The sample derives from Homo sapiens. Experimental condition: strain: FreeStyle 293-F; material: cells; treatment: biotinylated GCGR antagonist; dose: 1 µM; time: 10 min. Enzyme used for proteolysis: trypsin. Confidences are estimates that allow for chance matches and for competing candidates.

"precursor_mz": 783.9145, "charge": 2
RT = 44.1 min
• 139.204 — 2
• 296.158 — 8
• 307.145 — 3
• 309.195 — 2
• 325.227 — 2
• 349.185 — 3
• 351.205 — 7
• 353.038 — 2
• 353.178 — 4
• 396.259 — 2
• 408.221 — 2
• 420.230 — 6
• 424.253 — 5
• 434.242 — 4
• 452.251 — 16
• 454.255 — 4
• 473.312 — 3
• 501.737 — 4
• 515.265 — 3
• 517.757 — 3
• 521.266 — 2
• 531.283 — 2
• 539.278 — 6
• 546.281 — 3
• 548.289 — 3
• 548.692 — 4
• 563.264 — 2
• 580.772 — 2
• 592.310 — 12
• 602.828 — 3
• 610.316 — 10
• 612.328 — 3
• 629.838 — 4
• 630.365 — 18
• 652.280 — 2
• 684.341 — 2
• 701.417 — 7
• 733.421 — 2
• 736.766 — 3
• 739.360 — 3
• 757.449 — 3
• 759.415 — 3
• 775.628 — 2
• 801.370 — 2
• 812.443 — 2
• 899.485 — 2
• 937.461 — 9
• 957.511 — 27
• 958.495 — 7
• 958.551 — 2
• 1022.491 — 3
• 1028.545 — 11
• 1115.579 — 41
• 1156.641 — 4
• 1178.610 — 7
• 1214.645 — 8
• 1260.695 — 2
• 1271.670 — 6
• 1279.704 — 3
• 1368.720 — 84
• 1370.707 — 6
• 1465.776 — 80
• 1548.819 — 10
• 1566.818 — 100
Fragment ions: 307.145 (y2 +C[Carbamidomethyl]K), 420.230 (y3 +L), 630.365 (y5 +PL), 759.415 (y6 +E), 957.511 (y8 +PT), 1028.545 (y9 +A), 1115.579 (y10 +S), 1214.645 (y11 +V), 1271.670 (y12 +G), 1368.720 (y13 +P), 1465.776 (y14 +P), 296.158 (b3 +TPP), 353.178 (b4 +G), 452.251 (b5 +V), 539.278 (b6 +S), 610.316 (b7 +A), 937.461 (b10 +PTE), 1260.695 (b13 +PLL), 434.242 (b5-H2O), 521.266 (b6-H2O), 592.310 (b7-H2O), 424.253 (a5), 1566.818 (prec), 351.205 (internal PPGV)
Top candidate: TPPGVSAPTEPLLC[Carbamidomethyl]K (confident)
PTMs: carbamidomethylation on C14
Formula: C69H115N17O22S
Calculated monoisotopic mass: 1565.8123 Da
Error: +1.4 ppm
Matched intensity: 78%
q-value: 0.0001
Protein match: RNA-binding motif, single-stranded-interacting protein 1 (RBMS1, P29558)
Location: 208-222
Observed mass: 1565.814 Da
Residues the ladder does not order: P8-T9, P11-L12, C14-K15